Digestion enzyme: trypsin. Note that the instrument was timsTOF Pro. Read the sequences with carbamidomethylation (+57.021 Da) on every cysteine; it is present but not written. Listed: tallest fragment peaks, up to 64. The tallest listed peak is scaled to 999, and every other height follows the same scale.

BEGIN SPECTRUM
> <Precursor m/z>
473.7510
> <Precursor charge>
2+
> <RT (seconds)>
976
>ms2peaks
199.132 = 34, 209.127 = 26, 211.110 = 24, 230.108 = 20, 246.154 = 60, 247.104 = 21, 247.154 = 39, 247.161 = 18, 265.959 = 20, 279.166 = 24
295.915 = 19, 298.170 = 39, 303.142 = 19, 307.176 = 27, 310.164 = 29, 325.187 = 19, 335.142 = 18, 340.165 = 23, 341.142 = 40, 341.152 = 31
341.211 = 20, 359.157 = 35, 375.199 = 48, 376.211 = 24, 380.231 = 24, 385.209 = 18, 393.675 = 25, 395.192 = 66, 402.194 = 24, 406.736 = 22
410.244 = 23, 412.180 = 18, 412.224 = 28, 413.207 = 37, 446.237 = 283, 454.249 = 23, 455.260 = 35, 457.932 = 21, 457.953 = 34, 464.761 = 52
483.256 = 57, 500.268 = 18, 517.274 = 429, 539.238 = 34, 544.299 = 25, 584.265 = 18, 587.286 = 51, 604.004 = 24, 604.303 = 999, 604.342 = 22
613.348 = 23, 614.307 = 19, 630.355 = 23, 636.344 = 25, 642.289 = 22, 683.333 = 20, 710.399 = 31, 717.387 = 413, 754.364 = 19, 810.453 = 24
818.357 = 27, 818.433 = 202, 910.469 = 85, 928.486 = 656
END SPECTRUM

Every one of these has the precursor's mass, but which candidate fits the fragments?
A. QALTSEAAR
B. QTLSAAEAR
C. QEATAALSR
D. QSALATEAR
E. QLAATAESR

B

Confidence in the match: 0.99
Peak annotations: y2 (246.154), b3-H2O (325.187), internal SAAE (359.157), y3 (375.199), b4-H2O (412.224), b4-NH3 (413.207), y4 (446.237), b5-H2O (483.256), y5 (517.274), y6-NH3 (587.286), y6 (604.303), b7-H2O (683.333), y7 (717.387), b8-H2O (754.364), y8 (818.433)